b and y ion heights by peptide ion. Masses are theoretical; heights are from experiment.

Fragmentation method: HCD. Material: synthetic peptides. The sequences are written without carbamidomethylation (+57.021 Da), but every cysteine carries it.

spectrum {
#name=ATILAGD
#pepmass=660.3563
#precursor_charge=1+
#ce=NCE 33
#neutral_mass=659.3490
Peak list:
Mz 134.045 Int 143 y1
Mz 173.092 Int 619 b2
Mz 191.066 Int 428 y2
Mz 262.103 Int 428 y3
Mz 286.176 Int 1000 b3
Mz 375.187 Int 238 y4
Mz 399.260 Int 667 b4
Mz 470.297 Int 95 b5
Mz 488.271 Int 48 y5
}

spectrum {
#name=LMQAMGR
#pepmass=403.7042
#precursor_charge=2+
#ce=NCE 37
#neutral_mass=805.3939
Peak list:
Mz 175.119 Int 1000 y1
Mz 232.140 Int 230 y2
Mz 245.132 Int 30 b2
Mz 363.181 Int 210 y3
Mz 434.218 Int 570 y4
Mz 562.277 Int 710 y5
Mz 693.317 Int 310 y6
}

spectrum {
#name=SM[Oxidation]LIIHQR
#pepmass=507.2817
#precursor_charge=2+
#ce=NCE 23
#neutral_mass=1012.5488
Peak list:
Mz 175.119 Int 100 y1
Mz 235.075 Int 540 b2
Mz 303.178 Int 270 y2
Mz 348.159 Int 680 b3
Mz 390.248 Int 310 y6++
Mz 440.236 Int 550 y3
Mz 461.243 Int 370 b4
Mz 463.766 Int 170 y7++
Mz 553.320 Int 1000 y4
Mz 574.327 Int 60 b5
Mz 666.405 Int 730 y5
Mz 711.386 Int 160 b6
Mz 779.489 Int 920 y6
}

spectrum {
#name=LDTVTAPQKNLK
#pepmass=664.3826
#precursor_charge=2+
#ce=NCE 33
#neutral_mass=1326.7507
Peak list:
Mz 147.113 Int 100 y1
Mz 229.118 Int 380 b2
Mz 260.197 Int 60 y2
Mz 330.166 Int 490 b3
Mz 364.227 Int 100 y6++
Mz 374.240 Int 100 y3
Mz 399.745 Int 40 y7++
Mz 429.234 Int 30 b4
Mz 450.269 Int 110 y8++
Mz 499.803 Int 80 y9++
Mz 502.335 Int 120 y4
Mz 530.282 Int 30 b5
Mz 550.327 Int 260 y10++
Mz 601.319 Int 30 b6
Mz 607.841 Int 140 y11++
Mz 630.393 Int 40 y5
Mz 727.446 Int 1000 y6
Mz 798.483 Int 400 y7
Mz 899.531 Int 860 y8
Mz 998.599 Int 170 y9
Mz 1068.568 Int 40 b10
Mz 1099.647 Int 100 y10
Mz 1181.652 Int 30 b11
Mz 1214.674 Int 70 y11
}

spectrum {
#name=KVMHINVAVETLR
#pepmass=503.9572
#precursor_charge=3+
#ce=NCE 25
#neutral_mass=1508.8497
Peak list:
Mz 175.119 Int 70 y1
Mz 248.639 Int 20 b4++
Mz 288.203 Int 20 y2
Mz 305.181 Int 60 b5++
Mz 309.184 Int 110 y5++
Mz 344.703 Int 30 y6++
Mz 359.211 Int 20 b3
Mz 362.202 Int 520 b6++
Mz 389.251 Int 180 y3
Mz 394.237 Int 20 y7++
Mz 411.736 Int 540 b7++
Mz 447.255 Int 560 b8++
Mz 496.270 Int 220 b4
Mz 496.789 Int 170 b9++
Mz 518.293 Int 690 y4
Mz 576.330 Int 110 y10++
Mz 609.354 Int 100 b5
Mz 617.362 Int 1000 y5
Mz 641.850 Int 150 y11++
Mz 688.399 Int 840 y6
Mz 691.385 Int 230 y12++
Mz 723.397 Int 130 b6
Mz 787.467 Int 220 y7
Mz 822.465 Int 100 b7
Mz 893.503 Int 120 b8
Mz 901.510 Int 180 y8
Mz 1014.594 Int 20 y9
}

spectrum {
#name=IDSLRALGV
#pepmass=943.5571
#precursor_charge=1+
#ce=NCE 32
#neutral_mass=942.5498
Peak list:
Mz 229.118 Int 20 b2
Mz 316.150 Int 60 b3
Mz 429.234 Int 10 b4
Mz 515.330 Int 20 y5
Mz 585.336 Int 140 b5
Mz 656.373 Int 40 b6
Mz 715.446 Int 1000 y7
Mz 769.457 Int 40 b7
Mz 826.478 Int 40 b8
Mz 830.473 Int 20 y8
}

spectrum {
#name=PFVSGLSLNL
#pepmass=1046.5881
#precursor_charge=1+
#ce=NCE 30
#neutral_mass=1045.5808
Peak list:
Mz 245.128 Int 1000 b2
Mz 246.145 Int 130 y2
Mz 344.197 Int 860 b3
Mz 431.229 Int 450 b4
Mz 488.250 Int 600 b5
Mz 601.334 Int 510 b6
Mz 688.366 Int 590 b7
Mz 801.451 Int 230 b8
}

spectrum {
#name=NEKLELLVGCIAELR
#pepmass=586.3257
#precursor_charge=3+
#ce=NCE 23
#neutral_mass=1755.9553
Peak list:
Mz 175.119 Int 30 y1
Mz 244.093 Int 10 b2
Mz 288.203 Int 90 y2
Mz 301.187 Int 40 y5++
Mz 364.203 Int 60 b6++
Mz 381.202 Int 170 y6++
Mz 409.713 Int 150 y7++
Mz 417.246 Int 150 y3
Mz 420.745 Int 260 b7++
Mz 459.247 Int 280 y8++
Mz 470.279 Int 230 b8++
Mz 488.283 Int 620 y4
Mz 498.790 Int 80 b9++
Mz 515.789 Int 30 y9++
Mz 578.805 Int 90 b10++
Mz 601.367 Int 390 y5
Mz 614.314 Int 60 b5
Mz 635.347 Int 40 b11++
Mz 670.866 Int 20 b12++
Mz 727.398 Int 380 b6
Mz 757.442 Int 30 y13++
Mz 761.397 Int 290 y6
Mz 818.419 Int 1000 y7
Mz 840.483 Int 720 b7
Mz 917.487 Int 240 y8
Mz 939.551 Int 210 b8
Mz 996.572 Int 100 b9
Mz 1156.603 Int 80 b10
}

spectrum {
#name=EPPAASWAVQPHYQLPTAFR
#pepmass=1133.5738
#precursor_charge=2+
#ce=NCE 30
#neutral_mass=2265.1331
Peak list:
Mz 175.119 Int 56 y1
Mz 227.103 Int 22 b2
Mz 322.187 Int 11 y2
Mz 466.230 Int 56 b5
Mz 553.262 Int 22 b6
Mz 591.325 Int 300 y5
Mz 615.325 Int 22 y10++
Mz 739.341 Int 78 b7
Mz 764.407 Int 33 y13++
Mz 810.378 Int 133 b8
Mz 832.468 Int 133 y7
Mz 857.447 Int 78 y14++
Mz 900.963 Int 89 y15++
Mz 909.446 Int 167 b9
Mz 936.481 Int 89 y16++
Mz 995.531 Int 122 y8
Mz 1020.526 Int 211 y18++
Mz 1037.505 Int 144 b10
Mz 1069.052 Int 389 y19++
Mz 1132.590 Int 56 y9
Mz 1229.643 Int 1000 y10
Mz 1271.617 Int 22 b12
Mz 1357.701 Int 333 y11
Mz 1434.680 Int 22 b13
Mz 1456.770 Int 189 y12
Mz 1527.807 Int 144 y13
Mz 1675.823 Int 22 b15
Mz 1713.886 Int 33 y14
Mz 1800.918 Int 67 y15
}

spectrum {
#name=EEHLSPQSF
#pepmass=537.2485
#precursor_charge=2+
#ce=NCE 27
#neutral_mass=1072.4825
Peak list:
Mz 166.086 Int 760 y1
Mz 253.118 Int 1000 y2
Mz 259.092 Int 20 b2
Mz 347.164 Int 40 b6++
Mz 381.177 Int 20 y3
Mz 396.151 Int 140 b3
Mz 411.193 Int 170 b7++
Mz 454.709 Int 230 b8++
Mz 478.230 Int 160 y4
Mz 509.235 Int 210 b4
Mz 565.262 Int 20 y5
Mz 596.267 Int 680 b5
Mz 693.320 Int 90 b6
Mz 821.379 Int 790 b7
Mz 908.411 Int 270 b8
}

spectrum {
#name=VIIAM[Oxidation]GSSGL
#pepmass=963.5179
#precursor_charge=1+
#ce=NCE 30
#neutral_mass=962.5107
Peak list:
Mz 213.160 Int 1000 b2
Mz 326.244 Int 900 b3
Mz 363.187 Int 230 y4
Mz 397.281 Int 770 b4
Mz 544.316 Int 490 b5
Mz 567.244 Int 870 y6
Mz 638.281 Int 710 y7
Mz 688.370 Int 190 b7
Mz 751.365 Int 290 y8
}